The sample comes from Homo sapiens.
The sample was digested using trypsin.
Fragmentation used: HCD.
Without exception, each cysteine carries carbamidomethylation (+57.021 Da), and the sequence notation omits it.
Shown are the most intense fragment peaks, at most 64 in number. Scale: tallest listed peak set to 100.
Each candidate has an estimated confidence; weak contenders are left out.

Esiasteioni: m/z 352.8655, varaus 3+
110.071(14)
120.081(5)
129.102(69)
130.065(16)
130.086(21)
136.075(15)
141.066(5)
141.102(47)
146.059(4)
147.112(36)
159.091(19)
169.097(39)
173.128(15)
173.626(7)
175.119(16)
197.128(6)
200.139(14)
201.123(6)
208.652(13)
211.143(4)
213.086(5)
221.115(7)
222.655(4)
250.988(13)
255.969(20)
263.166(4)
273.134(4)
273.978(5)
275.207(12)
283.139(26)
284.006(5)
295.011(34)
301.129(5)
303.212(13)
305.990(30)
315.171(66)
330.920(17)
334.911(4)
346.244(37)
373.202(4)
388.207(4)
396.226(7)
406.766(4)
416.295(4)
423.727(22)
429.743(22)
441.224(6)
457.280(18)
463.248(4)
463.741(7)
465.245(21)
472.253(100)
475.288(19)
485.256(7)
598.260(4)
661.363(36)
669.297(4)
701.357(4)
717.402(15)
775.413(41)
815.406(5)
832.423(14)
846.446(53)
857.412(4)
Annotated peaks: 129.102 (y1-H2O+) | 130.086 (y1-NH3+) | 141.102 (internal-PA-CO) | 147.112 (y1+) | 159.091 (imm(W)) | 169.097 (internal-PA) | 173.626 (y3++) | 200.139 (internal-AK) | 211.143 (b2+) | 273.134 (internal-NW-CO) | 275.207 (y2+) | 283.139 (internal-PAN) | 301.129 (internal-NW) | 315.171 (y8+++) | 346.244 (y3+) | 388.207 (y6++) | 396.226 (b4+) | 423.727 (y7++) | 457.280 (y4-H2O+) | 463.248 (y8-H2O++) | 463.741 (y8-NH3++) | 472.253 (y8++) | 475.288 (y4+) | 598.260 (internal-PANWE) | 661.363 (y5+) | 669.297 (internal-PANWEA) | 775.413 (y6+) | 846.446 (y7+)
What it could be: {"LPANWEAKK": 0.99}
Chemical formula: C49H77N13O13
Cleavages seen: 8 of 8
Taxon: Homo sapiens
Precursor neutral mass: 1055.575 Da
Residues the ladder does not order: none